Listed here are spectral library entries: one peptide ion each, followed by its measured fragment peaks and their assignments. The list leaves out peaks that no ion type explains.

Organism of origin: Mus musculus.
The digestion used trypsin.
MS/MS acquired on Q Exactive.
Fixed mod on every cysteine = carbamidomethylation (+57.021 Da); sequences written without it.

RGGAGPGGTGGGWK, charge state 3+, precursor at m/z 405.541
[
84.082 = 0.43 "immonium K-NH3"
112.088 = 0.03 "immonium R-NH3"
129.103 = 0.37 "y1-H2O"
130.087 = 0.19 "y1-NH3"
147.113 = 0.25 "y1"
159.092 = 0.18 "immonium W"
197.104 = 0.03 "b2-NH3"
248.635 = 0.03 "b6^2"
271.153 = 0.03 "b3"
277.146 = 0.05 "b7^2"
314.194 = 0.11 "a4"
322.661 = 0.05 "y7-H2O^2"
333.193 = 0.06 "y2"
342.188 = 0.13 "b4"
371.215 = 0.25 "a5"
382.184 = 0.04 "b5-NH3"
390.214 = 0.05 "y3"
399.210 = 1.00 "b5"
399.699 = 0.01 "y9-H2O^2"
408.703 = 0.04 "y9^2"
447.234 = 0.07 "y4"
504.257 = 0.16 "y5"
525.290 = 0.05 "a7"
553.283 = 0.07 "b7"
605.307 = 0.04 "y6"
610.307 = 0.08 "b8"
644.312 = 0.04 "y7-H2O"
662.320 = 0.10 "y7"
701.336 = 0.12 "y8-H2O"
719.349 = 0.14 "y8"
]
Confidence in the match: confident

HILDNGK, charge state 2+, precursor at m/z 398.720
[
84.082 = 0.79 "immonium K-NH3"
86.097 = 0.60 "immonium L/I"
87.056 = 0.07 "immonium N"
88.040 = 0.06 "immonium D"
101.108 = 0.04 "immonium K"
110.072 = 1.00 "immonium H"
129.103 = 0.67 "y1-H2O"
130.087 = 0.15 "y1-NH3"
147.113 = 0.17 "y1"
186.124 = 0.02 "y2-H2O"
204.135 = 0.11 "y2"
223.156 = 0.46 "a2"
251.151 = 0.23 "b2"
301.151 = 0.07 "y3-NH3"
318.178 = 0.14 "y3"
346.224 = 0.05 "b3-H2O"
364.236 = 0.02 "b3"
389.714 = 0.01 "parent-H2O^2"
390.206 = 0.01 "parent-NH3^2"
416.179 = 0.02 "y4-NH3"
433.204 = 0.06 "y4"
479.262 = 0.08 "b4"
529.263 = 0.04 "y5-NH3"
546.292 = 0.11 "y5"
659.372 = 0.07 "y6"
]
Confidence in the match: confident